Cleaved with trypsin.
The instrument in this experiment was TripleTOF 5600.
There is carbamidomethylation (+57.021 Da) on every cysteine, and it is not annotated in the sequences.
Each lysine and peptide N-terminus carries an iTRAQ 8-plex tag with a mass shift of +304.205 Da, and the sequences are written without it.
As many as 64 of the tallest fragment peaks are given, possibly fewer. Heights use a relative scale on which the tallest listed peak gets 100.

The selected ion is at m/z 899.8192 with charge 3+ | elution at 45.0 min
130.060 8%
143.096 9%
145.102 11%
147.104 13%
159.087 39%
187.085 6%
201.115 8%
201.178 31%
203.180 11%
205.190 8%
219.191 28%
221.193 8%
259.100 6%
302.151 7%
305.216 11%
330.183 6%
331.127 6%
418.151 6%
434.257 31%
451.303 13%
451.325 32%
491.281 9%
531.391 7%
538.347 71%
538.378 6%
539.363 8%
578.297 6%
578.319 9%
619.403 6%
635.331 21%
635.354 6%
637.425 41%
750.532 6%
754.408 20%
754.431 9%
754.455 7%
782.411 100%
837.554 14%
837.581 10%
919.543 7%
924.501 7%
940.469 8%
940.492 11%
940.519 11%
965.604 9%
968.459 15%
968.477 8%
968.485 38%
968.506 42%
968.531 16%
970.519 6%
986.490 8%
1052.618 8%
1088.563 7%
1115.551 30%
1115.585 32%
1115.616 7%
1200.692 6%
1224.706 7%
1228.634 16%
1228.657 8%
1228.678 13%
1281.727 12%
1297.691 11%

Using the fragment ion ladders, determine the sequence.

Precursor at m/z 899.8192 and 3+, hence neutral mass 2696.436 Da.

y ions: C-terminus first, starting mass water plus a proton (19.018):
y1 451.325: +432.307 = K(+304.21)
y2 538.347: +87.022 = S
y3 637.425: +99.078 = V
y 965.604: +328.179 = an unresolved gap
y 1052.618: +87.014 = S
From the last y ion up to MH+: 1644.83 = an unresolved gap

b ladder as read from the N-terminus, with a proton (1.007) as the base:
b1 434.257: +433.250 = E with the terminal +304.21
b2 491.281: +57.024 = G
b3 578.319: +87.038 = S
b4 635.331: +57.012 = G
b5 782.411: +147.080 = F
b6 968.477: +186.066 = W
b7 1115.551: +147.074 = F
b8 1228.634: +113.083 = L/I

Given the precursor mass, the b ion at 1228.634 and the y ion at 1052.618 break bonds that are 417.20 apart: an unresolved gap

From these steps alone: EGSGFWFL(417.20 Da)S(328.179 Da)VSK. Any L could be I.

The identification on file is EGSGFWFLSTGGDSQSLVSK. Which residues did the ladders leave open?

STGGD weighs 417.150, for the gap of 417.20.
QSL weighs 328.175, for the gap of 328.179.
Peptide mass: 2696.391 Da (calculated).

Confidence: 99%
Peak labels: intact tag = 305.216 | int DSQ = 331.127 | b1 = 434.257 | y1 = 451.325 | b2 = 491.281 | y2 = 538.347 | b3 = 578.319 | y3-H2O = 619.403 | b4 = 635.331 | y3 = 637.425 | a5 = 754.408 | b5 = 782.411 | a6 = 940.492 | y6 = 965.604 | b6 = 968.477 | y7 = 1052.618 | b7 = 1115.551 | b8 = 1228.634